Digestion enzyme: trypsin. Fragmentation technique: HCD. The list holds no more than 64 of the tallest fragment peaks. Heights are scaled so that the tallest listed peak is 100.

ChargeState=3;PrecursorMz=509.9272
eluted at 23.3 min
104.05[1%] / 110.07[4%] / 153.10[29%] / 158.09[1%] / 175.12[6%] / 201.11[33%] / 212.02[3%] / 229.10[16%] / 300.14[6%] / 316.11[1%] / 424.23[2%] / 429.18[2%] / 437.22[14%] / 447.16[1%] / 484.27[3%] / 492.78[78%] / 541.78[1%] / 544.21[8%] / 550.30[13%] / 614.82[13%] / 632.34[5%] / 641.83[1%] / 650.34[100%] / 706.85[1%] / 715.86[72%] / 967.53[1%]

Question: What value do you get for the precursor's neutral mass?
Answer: First m/z − 1.00728, then × 3: 1526.760 Da.

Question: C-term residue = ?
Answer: R, that is, arginine.

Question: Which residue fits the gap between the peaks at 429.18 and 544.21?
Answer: Difference 115.03, in line with aspartate (D) (residue mass 115.03).

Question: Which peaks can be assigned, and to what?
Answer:
* 650.34 = y12^2+
* 492.78 = y9^2+
* 715.86 = y13^2+
* 201.11 = a2
* 229.10 = b2
* 550.30 = y10^2+
* 614.82 = y11^2+
* 544.21 = b5
* 300.14 = b3
* 175.12 = y1
* 632.34 = y6
* 484.27 = y9-NH3^2+
* 429.18 = b4
* 316.11 = int(AED)
* 158.09 = y1-NH3
* 706.85 = y13-H2O^2+
* 104.05 = M immonium
* 447.16 = int(MAED)
* 967.53 = y9-NH3
* 641.83 = y12-NH3^2+
* 541.78 = y10-NH3^2+

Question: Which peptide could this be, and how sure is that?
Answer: PMAEDPVRPSSSVR [confident]

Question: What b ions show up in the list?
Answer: b2, b3, b4 and b5.